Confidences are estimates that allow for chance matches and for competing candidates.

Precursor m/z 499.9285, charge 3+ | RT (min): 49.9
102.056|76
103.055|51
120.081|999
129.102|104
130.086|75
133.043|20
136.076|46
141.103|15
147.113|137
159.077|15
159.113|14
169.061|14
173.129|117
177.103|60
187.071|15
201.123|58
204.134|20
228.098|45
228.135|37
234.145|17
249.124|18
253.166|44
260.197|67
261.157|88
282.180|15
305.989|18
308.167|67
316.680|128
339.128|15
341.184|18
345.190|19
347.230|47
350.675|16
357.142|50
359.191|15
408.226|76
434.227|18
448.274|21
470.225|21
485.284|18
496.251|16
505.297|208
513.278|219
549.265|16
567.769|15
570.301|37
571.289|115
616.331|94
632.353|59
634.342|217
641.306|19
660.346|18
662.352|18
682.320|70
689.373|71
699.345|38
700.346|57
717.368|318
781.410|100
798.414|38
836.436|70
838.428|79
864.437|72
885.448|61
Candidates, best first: {"IRENFGFEGTSIK": "99%"}
Mods: none
Calculated monoisotopic mass: 1496.7623 Da
Matched intensity: 71%
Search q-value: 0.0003
Observed mass: 1496.764 Da
What each peak is: 120.081 immonium F; 717.368 b6; 513.278 b4; 634.342 y6; 505.297 y5; 147.113 y1; 173.129 SI-CO internal; 129.102 y1-H2O; 781.410 y7; 616.331 y6-H2O; 838.428 y8; 102.056 immonium E; 130.086 y1-NH3; 864.437 b7; 689.373 a6; 260.197 y2; 632.353 a5; 201.123 SI internal; 700.346 b6-NH3; 347.230 y3; 253.166 b2-NH3; 448.274 y4; 485.284 a4; 660.346 b5; 350.675 b6-NH3++; 496.251 b4-NH3; 187.071 EG internal; 567.769 b10-NH3++; 359.191 b6++; 159.077 GT internal; 169.061 EG-H2O internal

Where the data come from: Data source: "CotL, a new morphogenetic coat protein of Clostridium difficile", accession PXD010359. Sample organism: Clostridioides difficile 630. The sample: strain: 630; material: spores; extract: total spore proteins, urea 8 M. Digestion enzyme: trypsin. Instrument: Q Exactive HF; fragmentation: HCD.